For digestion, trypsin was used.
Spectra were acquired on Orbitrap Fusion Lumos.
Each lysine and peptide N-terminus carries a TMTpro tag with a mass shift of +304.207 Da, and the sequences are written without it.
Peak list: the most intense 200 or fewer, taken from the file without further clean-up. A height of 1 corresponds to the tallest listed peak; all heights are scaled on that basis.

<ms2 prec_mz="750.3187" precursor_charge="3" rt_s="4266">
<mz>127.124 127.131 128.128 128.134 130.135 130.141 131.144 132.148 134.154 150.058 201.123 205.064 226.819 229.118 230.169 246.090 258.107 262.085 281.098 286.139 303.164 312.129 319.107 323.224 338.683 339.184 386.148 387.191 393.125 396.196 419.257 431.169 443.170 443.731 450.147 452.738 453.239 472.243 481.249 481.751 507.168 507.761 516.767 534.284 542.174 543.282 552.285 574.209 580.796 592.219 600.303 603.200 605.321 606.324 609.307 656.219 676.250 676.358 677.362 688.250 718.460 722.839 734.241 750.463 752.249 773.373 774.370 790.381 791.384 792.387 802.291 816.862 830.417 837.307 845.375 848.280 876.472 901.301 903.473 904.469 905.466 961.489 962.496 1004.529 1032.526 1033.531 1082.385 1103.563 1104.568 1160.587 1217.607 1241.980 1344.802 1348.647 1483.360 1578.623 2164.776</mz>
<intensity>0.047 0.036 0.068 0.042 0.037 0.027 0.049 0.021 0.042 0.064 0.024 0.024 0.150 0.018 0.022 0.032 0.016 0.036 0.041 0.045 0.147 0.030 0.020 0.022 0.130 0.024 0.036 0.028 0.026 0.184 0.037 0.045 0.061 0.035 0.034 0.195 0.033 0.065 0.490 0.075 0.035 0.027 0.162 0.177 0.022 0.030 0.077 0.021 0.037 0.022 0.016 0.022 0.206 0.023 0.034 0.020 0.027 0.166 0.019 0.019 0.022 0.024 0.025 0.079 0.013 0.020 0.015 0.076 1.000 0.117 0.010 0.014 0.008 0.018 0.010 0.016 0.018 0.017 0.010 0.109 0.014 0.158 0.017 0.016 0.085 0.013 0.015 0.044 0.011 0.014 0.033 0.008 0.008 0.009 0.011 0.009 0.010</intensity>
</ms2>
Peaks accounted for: 127.124 [reporter ion]; 127.131 [reporter ion]; 128.128 [reporter ion]; 128.134 [reporter ion]; 130.135 [reporter ion]; 130.141 [reporter ion]; 131.144 [reporter ion]; 132.148 [reporter ion]; 134.154 [reporter ion]; 150.058 [y1]; 201.123 [internal-DL-CO]; 205.064 [internal-GM(+15.99)]; 229.118 [internal-DL]; 246.090 [internal-GGM]; 258.107 [internal-DAA]; 262.085 [internal-GGM(+15.99)]; 281.098 [y2]; 286.139 [internal-DLG]; 319.107 [internal-GGM(+15.99)G]; 393.125 [internal-MGGM(+15.99)]; 419.257 [b1]; 534.284 [b2]; 542.174 [y5]; 592.219 [y7-CH4SO]; 605.321 [b3]; 606.324 [b3 M+1]; 656.219 [y7]; 676.358 [b4]; 677.362 [b4 M+1]; 773.373 [b5-H2O]; 774.370 [b5-H2O M+1]; 791.384 [b5]; 792.387 [b5 M+1]; 837.307 [y10-CH4SO]; 876.472 [a6]; 901.301 [y10]; 904.469 [b6]; 905.466 [b6 M+1]; 961.489 [b7]; 962.496 [b7 M+1]; 1004.529 [a8]; 1032.526 [b8]; 1033.531 [b8 M+1]; 1082.385 [y13-CH4SO]; 1103.563 [b9]; 1104.568 [b9 M+1]; 1160.587 [b10]; 1217.607 [b11]; 1348.647 [b12]
Candidates:
1. NDAADLGAAGGMGGMGGM(+15.99)GGMM (65%)
2. NDAADLGAAGGMGGMGGMGGM(+15.99)M (30%)
The site of the modification is ambiguous.